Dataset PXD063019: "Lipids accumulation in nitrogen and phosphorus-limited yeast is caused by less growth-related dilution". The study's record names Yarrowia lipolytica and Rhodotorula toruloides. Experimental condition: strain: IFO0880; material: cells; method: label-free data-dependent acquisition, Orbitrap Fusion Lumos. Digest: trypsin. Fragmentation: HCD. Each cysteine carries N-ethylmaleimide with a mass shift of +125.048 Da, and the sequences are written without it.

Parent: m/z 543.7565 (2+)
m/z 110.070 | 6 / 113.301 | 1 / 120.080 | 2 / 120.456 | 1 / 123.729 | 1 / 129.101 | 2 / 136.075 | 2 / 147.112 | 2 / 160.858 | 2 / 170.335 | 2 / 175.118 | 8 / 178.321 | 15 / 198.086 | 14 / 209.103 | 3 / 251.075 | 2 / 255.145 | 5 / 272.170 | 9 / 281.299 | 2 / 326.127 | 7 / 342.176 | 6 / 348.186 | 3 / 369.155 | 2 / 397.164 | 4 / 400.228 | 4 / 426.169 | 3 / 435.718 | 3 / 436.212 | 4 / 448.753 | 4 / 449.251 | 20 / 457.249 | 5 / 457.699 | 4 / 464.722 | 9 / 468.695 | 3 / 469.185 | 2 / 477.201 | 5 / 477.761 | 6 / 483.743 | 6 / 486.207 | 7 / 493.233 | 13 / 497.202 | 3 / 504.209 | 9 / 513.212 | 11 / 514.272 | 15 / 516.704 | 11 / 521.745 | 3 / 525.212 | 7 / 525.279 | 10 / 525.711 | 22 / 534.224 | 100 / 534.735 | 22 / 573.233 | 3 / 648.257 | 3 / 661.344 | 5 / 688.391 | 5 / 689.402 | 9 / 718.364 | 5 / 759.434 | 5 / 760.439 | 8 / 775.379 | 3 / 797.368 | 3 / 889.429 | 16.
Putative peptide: no reliable match
Precursor neutral mass: 1085.498 Da